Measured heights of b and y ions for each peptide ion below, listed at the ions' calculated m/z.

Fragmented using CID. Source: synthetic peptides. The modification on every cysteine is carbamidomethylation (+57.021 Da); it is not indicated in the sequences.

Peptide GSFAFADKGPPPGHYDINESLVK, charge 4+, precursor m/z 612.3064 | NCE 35
1) [695.353, 100] y19^3
2) [719.032, 96] y20^3
3) [768.055, 58] y21^3
4) [696.299, 56] b7
5) [734.875, 48] y13^2
6) [584.309, 39] y16^3
7) [522.603, 26] y14^3
8) [783.402, 16] y14^2
9) [811.912, 12] y15^2
10) [363.166, 11] b4
11) [686.349, 9] y12^2
12) [489.738, 9] b10^2
13) [510.235, 8] b5
14) [510.577, 8] b15^3
15) [575.340, 7] y5
16) [581.272, 6] b6
17) [538.264, 5] b11^2
18) [881.415, 5] b9
19) [824.394, 5] b8
20) [540.782, 5] y9^2
21) [292.129, 4] b3
22) [586.614, 4] b17^3
23) [586.790, 4] b12^2
24) [622.651, 4] y17^3
25) [797.066, 4] y22^3
26) [441.211, 4] b9^2
27) [541.611, 4] y15^3
28) [548.920, 4] b16^3
29) [802.467, 3] y7
30) [689.383, 3] y6
31) [345.195, 2] y6^2
32) [765.362, 2] b15^2
33) [879.418, 2] b17^2
34) [446.297, 2] y4
35) [246.181, 1] y2
36) [917.494, 1] y8
37) [683.831, 1] b14^2
38) [667.643, 1] b19^3
39) [425.551, 1] y11^3
40) [412.701, 1] b8^2
41) [359.265, 1] y3
42) [1080.557, 1] y9
43) [624.629, 1] b18^3
44) [933.473, 1] y17^2
45) [457.902, 1] y12^3
46) [875.960, 1] y16^2
47) [637.822, 1] y11^2
48) [288.174, 1] y5^2
49) [459.251, 1] y8^2
50) [1042.526, 1] y19^2
51) [936.439, 1] b18^2
52) [978.468, 1] b10
53) [615.301, 1] b13^2
54) [1151.579, 1] y21^2
55) [1274.638, 1] y11
56) [406.544, 1] y10^3
57) [1075.521, 1] b11

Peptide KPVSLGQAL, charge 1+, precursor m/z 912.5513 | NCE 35
1) [781.457, 100] b8
2) [710.420, 62] b7
3) [525.340, 31] b5
4) [784.456, 25] y8
5) [582.361, 24] b6
6) [588.335, 18] y6
7) [412.255, 8] b4
8) [325.223, 8] b3
9) [687.404, 6] y7
10) [501.303, 3] y5
11) [388.219, 2] y4
12) [331.198, 1] y3

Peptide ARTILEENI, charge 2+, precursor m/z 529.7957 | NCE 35
1) [464.248, 100] b8^2
2) [684.404, 53] b6
3) [555.361, 51] b5
4) [813.446, 40] b7
5) [927.489, 28] b8
6) [504.230, 24] y4
7) [442.277, 22] b4
8) [246.145, 18] y2
9) [375.187, 18] y3
10) [617.314, 12] y5
11) [407.227, 7] b7^2
12) [228.146, 5] b2
13) [831.446, 5] y7
14) [494.277, 2] y8^2
15) [329.193, 2] b3
16) [730.398, 2] y6
17) [342.706, 1] b6^2
18) [278.184, 1] b5^2

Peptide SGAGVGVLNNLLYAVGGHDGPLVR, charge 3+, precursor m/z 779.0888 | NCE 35
1) [982.532, 100] b11
2) [982.539, 100] y19^2
3) [904.494, 38] y17^2
4) [847.952, 19] y16^2
5) [954.029, 12] y18^2
6) [372.188, 7] b5
7) [1032.073, 6] y20^2
8) [1060.584, 5] y21^2
9) [790.931, 4] y15^2
10) [840.447, 3] b18^2
11) [528.278, 3] b7
12) [641.362, 3] b8
13) [541.346, 3] y5
14) [733.909, 3] y14^2
15) [484.324, 2] y4
16) [907.474, 2] y9
17) [850.453, 2] y8
18) [656.373, 2] y6
19) [677.367, 2] y13^2
20) [620.825, 2] y12^2
21) [974.997, 2] b21^2
22) [897.960, 1] b19^2
23) [273.119, 1] b4
24) [503.775, 1] y10^2
25) [1006.543, 1] y10
26) [454.241, 1] y9^2
27) [429.209, 1] b6
28) [539.294, 1] y11^2
29) [755.405, 1] b9
30) [1077.580, 1] y11
31) [1081.074, 1] b23^2
32) [793.432, 1] y7
33) [1240.643, 1] y12
34) [1096.103, 1] y22^2
35) [1124.614, 1] y23^2
36) [1095.616, 1] b12
37) [1329.716, 1] b14
38) [397.219, 1] y7^2
39) [1258.679, 1] b13
40) [926.471, 1] b20^2
41) [271.176, 1] y5^2
42) [1353.727, 1] y13
43) [274.187, 1] y2
44) [387.271, 1] y3
45) [1428.785, 1] b15
46) [1485.806, 1] b16

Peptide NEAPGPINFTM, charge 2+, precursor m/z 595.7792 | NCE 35
1) [876.428, 100] y8
2) [315.130, 47] b3
3) [679.341, 28] b7
4) [512.217, 25] y4
5) [244.093, 21] b2
6) [1041.500, 12] b10
7) [940.452, 10] b9
8) [793.384, 10] b8
9) [398.174, 6] y3
10) [251.106, 5] y2
11) [722.354, 5] y6
12) [779.376, 4] y7
13) [469.204, 4] b5
14) [412.183, 2] b4
15) [947.466, 2] y9
16) [566.257, 2] b6
17) [625.301, 1] y5
18) [1076.508, 1] y10

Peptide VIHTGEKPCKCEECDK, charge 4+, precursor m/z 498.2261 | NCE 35
1) [593.248, 100] y14^3
2) [613.236, 15] y9^2
3) [630.943, 8] y15^3
4) [615.264, 8] b15^3
5) [820.839, 6] y13^2
6) [350.219, 5] b3
7) [770.315, 5] y12^2
8) [213.160, 4] b2
9) [551.213, 4] y4
10) [451.858, 3] y10^3
11) [513.879, 3] y12^3
12) [637.330, 2] b6
13) [575.805, 2] b10^2
14) [422.170, 2] y3
15) [420.647, 2] y6^2
16) [451.266, 2] b4
17) [677.283, 1] y10^2
18) [480.564, 1] b12^3
19) [680.256, 1] y5
20) [383.216, 1] b7^2
21) [840.286, 1] y6
22) [431.743, 1] b8^2
23) [765.425, 1] b7
24) [564.710, 1] y8^2
25) [576.922, 1] b14^3
26) [437.550, 1] b11^3
27) [508.288, 1] b5
28) [384.206, 1] b10^3
29) [147.113, 1] y1
30) [511.758, 1] b9^2
31) [523.578, 1] b13^3
32) [262.140, 1] y2
33) [741.805, 1] y11^2
34) [968.381, 1] y7
35) [1225.465, 1] y9
36) [226.137, 1] b4^2
37) [784.863, 1] b13^2
38) [211.589, 1] y3^2
39) [276.110, 1] y4^2
40) [864.879, 1] b14^2
41) [1128.412, 1] y8
42) [889.369, 1] y14^2
43) [323.465, 1] y7^3
44) [340.631, 1] y5^2
45) [922.392, 1] b15^2
46) [720.342, 1] b12^2